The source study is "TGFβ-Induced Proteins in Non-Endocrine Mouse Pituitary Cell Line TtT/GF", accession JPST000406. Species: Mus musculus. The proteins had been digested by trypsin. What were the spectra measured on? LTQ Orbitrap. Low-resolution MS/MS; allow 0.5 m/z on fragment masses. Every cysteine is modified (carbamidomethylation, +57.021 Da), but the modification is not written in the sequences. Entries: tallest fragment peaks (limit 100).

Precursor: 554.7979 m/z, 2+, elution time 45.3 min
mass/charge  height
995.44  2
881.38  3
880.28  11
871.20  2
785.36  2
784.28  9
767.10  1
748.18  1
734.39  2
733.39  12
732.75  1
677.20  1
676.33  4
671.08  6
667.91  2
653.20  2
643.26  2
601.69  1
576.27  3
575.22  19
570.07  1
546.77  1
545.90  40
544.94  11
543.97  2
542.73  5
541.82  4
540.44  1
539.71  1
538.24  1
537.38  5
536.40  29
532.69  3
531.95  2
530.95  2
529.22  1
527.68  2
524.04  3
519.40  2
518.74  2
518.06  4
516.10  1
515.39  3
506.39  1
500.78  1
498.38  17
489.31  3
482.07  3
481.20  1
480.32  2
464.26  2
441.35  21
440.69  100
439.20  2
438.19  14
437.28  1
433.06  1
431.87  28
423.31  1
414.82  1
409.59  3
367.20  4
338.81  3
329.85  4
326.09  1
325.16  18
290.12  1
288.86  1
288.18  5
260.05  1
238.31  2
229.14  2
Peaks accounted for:
- y3 +SGR(+6), 325.16
- y4 +I, 438.19
- y5 +H, 575.22
- y5++, 288.18
- y6 +T, 676.33
- y6++, 338.81
- y7 +G, 733.39
- y7++, 367.20
- y8 +F, 880.28
- y8++, 440.69
- y9 +D, 995.44
- y9++, 498.38
- b2 +ID, 229.14
- b7, 784.28
- y8-H2O++, 431.87
- b6-H2O, 653.20
- prec-H2O++, 545.90
- y4 M+1, 439.20
- y5 M+1, 576.27
- y6 M+1, 677.20
- y7 M+1, 734.39
- b7 M+1, 785.36
- y8 M+1, 881.38
Top hit: IDFGTHISGR(+6) 99%
Chemical formula: C42[13C]6H75N15O15
Precursor mass error: +4.0 ppm
Explained intensity: 66%
Bond coverage: 7 of 9
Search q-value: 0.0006
Protein match: Methionine aminopeptidase 2 (Metap2, O08663)
Residues: 250-259
Taxon: Mus musculus
Neutral mass: 1107.581 Da